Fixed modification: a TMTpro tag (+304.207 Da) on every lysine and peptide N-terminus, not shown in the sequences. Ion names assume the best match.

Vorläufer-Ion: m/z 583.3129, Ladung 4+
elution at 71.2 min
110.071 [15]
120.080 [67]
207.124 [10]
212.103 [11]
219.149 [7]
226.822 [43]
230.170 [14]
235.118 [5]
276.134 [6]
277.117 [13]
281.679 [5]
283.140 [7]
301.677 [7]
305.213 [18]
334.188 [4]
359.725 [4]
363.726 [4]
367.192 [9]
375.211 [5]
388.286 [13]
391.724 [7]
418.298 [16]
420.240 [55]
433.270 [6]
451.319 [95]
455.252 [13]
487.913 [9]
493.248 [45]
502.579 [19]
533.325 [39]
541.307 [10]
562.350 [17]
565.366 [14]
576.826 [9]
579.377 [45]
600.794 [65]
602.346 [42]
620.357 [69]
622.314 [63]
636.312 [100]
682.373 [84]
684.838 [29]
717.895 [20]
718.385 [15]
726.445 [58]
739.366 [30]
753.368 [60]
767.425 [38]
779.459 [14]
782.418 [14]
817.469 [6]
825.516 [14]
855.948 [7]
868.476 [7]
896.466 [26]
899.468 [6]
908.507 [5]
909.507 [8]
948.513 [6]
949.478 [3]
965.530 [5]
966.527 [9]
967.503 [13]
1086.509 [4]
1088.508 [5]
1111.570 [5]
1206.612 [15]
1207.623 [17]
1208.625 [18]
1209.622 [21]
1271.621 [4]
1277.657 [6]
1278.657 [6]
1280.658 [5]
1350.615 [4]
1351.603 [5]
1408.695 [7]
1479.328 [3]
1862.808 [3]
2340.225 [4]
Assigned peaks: -
Candidate peptides: unknown
Measured neutral mass: 2329.222 Da

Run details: For digestion, trypsin was used. Spectra were acquired on Orbitrap Fusion Lumos.